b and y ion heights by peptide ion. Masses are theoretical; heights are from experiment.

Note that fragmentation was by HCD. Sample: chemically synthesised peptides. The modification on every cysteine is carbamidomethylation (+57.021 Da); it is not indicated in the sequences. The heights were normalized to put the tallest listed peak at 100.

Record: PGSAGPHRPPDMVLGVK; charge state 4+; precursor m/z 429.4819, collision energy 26
(539.956 : 100) (y(16)^3+);
(357.177 : 65) (b(11)^3+);
(600.783 : 60) (b(12)^2+);
(735.370 : 53) (b(15)^2+);
(650.317 : 46) (b(13)^2+);
(535.262 : 40) (b(11)^2+);
(147.113 : 35) (y(1));
(416.287 : 32) (y(4));
(624.848 : 20) (y(11)^2+);
(646.396 : 19) (y(6));
(303.203 : 18) (y(3));
(400.857 : 18) (b(12)^3+);
(468.259 : 17) (y(13)^3+);
(433.880 : 15) (b(13)^3+);
(449.252 : 15) (y(12)^3+);
(520.949 : 15) (y(15)^3+);
(556.318 : 15) (y(10)^2+);
(429.222 : 14) (b(9)^2+);
(490.582 : 14) (b(15)^3+);
(673.374 : 14) (y(12)^2+);
(491.938 : 10) (y(14)^3+);
(515.355 : 10) (y(5));
(370.172 : 9) (b(5));
(471.575 : 8) (b(14)^3+);
(701.885 : 8) (y(13)^2+);
(706.859 : 8) (b(14)^2+);
(246.181 : 6) (y(2));
(737.403 : 6) (y(14)^2+);
(155.081 : 5) (b(2));
(380.696 : 5) (b(8)^2+);
(478.268 : 5) (y(9)^2+);
(760.385 : 4) (b(8));
(208.647 : 3) (y(4)^2+);
(302.646 : 3) (b(7)^2+);
(761.423 : 3) (y(7));
(286.484 : 2) (b(9)^3+);
(242.114 : 1) (b(3));
(313.151 : 1) (b(4));
(467.225 : 1) (b(6))

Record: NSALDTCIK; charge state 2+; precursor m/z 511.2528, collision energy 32
(749.386 : 100) (y(6));
(636.302 : 90) (y(5));
(820.423 : 72) (y(7));
(202.082 : 65) (b(2));
(521.275 : 52) (y(4));
(273.119 : 33) (b(3));
(420.228 : 17) (y(3));
(907.455 : 15) (y(8));
(260.197 : 12) (y(2));
(147.113 : 11) (y(1));
(375.197 : 3) (y(6)^2+);
(386.203 : 1) (b(4))

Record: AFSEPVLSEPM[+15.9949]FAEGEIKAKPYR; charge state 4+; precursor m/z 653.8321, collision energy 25
(726.714 : 100) (y(19)^3+);
(551.620 : 83) (y(14)^3+);
(826.927 : 49) (y(14)^2+);
(219.113 : 20) (b(2));
(934.964 : 17) (y(16)^2+);
(704.883 : 14) (y(12)^2+);
(991.506 : 12) (y(17)^2+);
(661.340 : 10) (y(17)^3+);
(435.187 : 9) (b(4));
(306.145 : 8) (b(3));
(595.830 : 7) (y(10)^2+);
(631.349 : 7) (y(11)^2+);
(631.309 : 5) (b(6));
(744.393 : 5) (b(7));
(798.739 : 5) (y(21)^3+);
(891.448 : 5) (y(15)^2+);
(778.401 : 4) (y(13)^2+);
(813.403 : 4) (b(22)^3+);
(531.309 : 3) (y(9)^2+);
(623.645 : 3) (y(16)^3+);
(960.467 : 3) (b(9));
(1089.567 : 3) (y(19)^2+);
(435.235 : 2) (y(3));
(438.277 : 2) (y(7)^2+);
(694.363 : 2) (y(18)^3+);
(769.728 : 2) (y(20)^3+);
(831.425 : 2) (b(8));
(594.635 : 1) (y(15)^3+);
(634.367 : 1) (y(5))

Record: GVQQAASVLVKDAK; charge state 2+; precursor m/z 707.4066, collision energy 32
(930.562 : 100) (y(9));
(1001.599 : 92) (y(10));
(859.525 : 70) (y(8));
(285.156 : 69) (b(3));
(461.272 : 53) (y(4));
(218.150 : 50) (y(2));
(1129.658 : 47) (y(11));
(157.097 : 40) (b(2));
(673.424 : 33) (y(6));
(560.340 : 29) (y(5));
(333.177 : 27) (y(3));
(147.113 : 26) (y(1));
(484.251 : 26) (b(5));
(772.493 : 26) (y(7));
(629.362 : 21) (y(12)^2+);
(1196.663 : 18) (b(12));
(413.214 : 12) (b(4));
(1257.716 : 6) (y(12))